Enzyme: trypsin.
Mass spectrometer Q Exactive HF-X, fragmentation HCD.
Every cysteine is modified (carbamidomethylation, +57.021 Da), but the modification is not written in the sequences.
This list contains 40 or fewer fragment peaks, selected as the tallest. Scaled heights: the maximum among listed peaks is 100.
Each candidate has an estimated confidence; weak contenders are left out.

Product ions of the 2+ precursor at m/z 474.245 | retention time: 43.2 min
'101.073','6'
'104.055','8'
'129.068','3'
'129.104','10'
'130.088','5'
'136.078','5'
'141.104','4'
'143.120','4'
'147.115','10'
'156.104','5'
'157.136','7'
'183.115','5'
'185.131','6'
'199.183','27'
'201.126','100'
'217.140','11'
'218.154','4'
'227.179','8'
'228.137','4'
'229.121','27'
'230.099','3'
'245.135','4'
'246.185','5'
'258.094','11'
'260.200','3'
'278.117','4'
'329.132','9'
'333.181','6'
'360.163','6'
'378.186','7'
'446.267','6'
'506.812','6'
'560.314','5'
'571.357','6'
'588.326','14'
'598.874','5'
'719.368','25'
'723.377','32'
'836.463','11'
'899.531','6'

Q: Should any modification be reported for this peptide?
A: Modifications to report: none.

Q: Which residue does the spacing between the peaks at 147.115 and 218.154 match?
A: Spacing 71.039 -> alanine (A), residue mass 71.037.

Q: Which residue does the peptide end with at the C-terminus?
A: Lysine [K].

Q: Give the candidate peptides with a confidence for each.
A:
  DIMLPCAK - high

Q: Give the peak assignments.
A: y1 = 147.115 | y2 = 218.154 | y3 = 378.186 | y5 = 588.326 | y6 = 719.368 | b2 = 229.121 | b3 = 360.163 | y1-H2O = 129.104 | y1-NH3 = 130.088 | a2 = 201.126 | internal IM-CO = 217.140 | internal PC-CO = 230.099 | internal IM = 245.135 | internal PC = 258.094 | internal PCA = 329.132 | immonium M = 104.055

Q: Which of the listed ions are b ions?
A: b2 and b3.

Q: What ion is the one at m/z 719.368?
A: Peak at m/z 719.368, assigned y6: the last 6 residues (MLPCAK), charge 1+.

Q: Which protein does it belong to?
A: 3-deoxy-D-arabino-heptulosonate 7-phosphate synthase chorismate mutase-isozyme 3 (aroX, A0A1D2KA86, Brochothrix thermosphacta), residues 302 to 309.

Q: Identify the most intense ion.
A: The identity of the m/z 201.126 peak is a2: the first 2 residues (DI), charge 1+, minus CO.